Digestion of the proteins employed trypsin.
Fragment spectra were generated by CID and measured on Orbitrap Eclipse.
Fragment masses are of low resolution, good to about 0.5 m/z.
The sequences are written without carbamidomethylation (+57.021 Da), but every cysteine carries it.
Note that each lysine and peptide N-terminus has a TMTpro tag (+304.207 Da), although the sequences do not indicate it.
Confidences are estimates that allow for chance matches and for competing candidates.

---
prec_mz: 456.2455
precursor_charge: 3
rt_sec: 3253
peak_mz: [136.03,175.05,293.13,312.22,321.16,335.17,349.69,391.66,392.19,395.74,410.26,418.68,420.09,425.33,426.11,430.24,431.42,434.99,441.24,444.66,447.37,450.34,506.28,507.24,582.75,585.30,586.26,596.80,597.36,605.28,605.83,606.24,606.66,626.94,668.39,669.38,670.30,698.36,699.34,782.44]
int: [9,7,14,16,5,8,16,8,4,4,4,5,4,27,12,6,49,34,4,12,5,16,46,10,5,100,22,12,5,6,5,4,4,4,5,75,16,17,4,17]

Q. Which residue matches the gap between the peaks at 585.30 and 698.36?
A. The residue mass of leucine or isoleucine (L/I) is 113.08, which matches the gap of 113.06.

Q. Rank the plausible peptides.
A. SNYLCLHR
Estimated probability: 0.99

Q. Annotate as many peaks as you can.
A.
* 585.30 = y_4
* 669.38 = b_3
* 431.42 = y_6 2+
* 506.28 = b_2
* 425.33 = y_3
* 586.26 = y_4 isotope
* 698.36 = y_5
* 782.44 = b_4
* 450.34 = parent-H2O 3+
* 312.22 = y_2
* 670.30 = b_3 isotope
* 349.69 = y_5 2+
* 293.13 = y_4 2+
* 596.80 = b_7 2+
* 507.24 = b_2 isotope
* 136.03 = imm. Y
* 391.66 = b_4 2+
* 175.05 = y_1
* 699.34 = y_5 isotope
* 392.19 = b_1

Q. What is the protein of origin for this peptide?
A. ATP-dependent helicase DinG (KY5_5930, A0A291QHB8), residues 109 to 116 (other genes whose proteins hold it: 1).